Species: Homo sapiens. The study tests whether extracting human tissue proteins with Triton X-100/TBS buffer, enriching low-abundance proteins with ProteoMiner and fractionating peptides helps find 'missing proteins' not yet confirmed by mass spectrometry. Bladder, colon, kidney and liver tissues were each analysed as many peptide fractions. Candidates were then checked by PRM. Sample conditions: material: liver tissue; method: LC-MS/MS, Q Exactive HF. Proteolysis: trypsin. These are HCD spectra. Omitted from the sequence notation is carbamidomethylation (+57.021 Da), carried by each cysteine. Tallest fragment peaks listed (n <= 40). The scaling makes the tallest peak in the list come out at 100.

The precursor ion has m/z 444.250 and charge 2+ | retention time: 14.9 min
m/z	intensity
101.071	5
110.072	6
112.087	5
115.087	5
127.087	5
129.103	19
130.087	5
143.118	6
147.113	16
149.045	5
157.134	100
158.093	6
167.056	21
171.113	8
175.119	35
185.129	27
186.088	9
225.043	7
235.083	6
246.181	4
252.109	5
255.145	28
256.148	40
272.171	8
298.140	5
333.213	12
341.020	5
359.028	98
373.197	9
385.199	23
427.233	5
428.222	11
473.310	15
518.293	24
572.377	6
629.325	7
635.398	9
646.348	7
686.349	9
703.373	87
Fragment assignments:
  147.113 y1 +K
  246.181 y2 +V
  333.213 y3 +S
  518.293 y5 +GQ
  646.348 y6 +Q
  703.373 y7 +G
  185.129 b2 +AL
  427.233 b5 +GQG
  129.103 y1-H2O
  130.087 y1-NH3
  629.325 y6-NH3
  686.349 y7-NH3
  157.134 a2
  143.118 internal LG-CO
  158.093 internal GQ-CO
  171.113 internal LG
  186.088 internal GQ
  101.071 imm Q
Candidate: ALGQGQSVK (prob. 99%)
Modified residues: none; Chemical formula: C37H66N12O13; Theoretical neutral mass: 886.4872 Da; Protein match: Nicotinamide/nicotinic acid mononucleotide adenylyltransferase 3 (NMNAT3, Q96T66); Protein positions: 208-216; Protein's organism: Homo sapiens; Neutral mass: 886.485 Da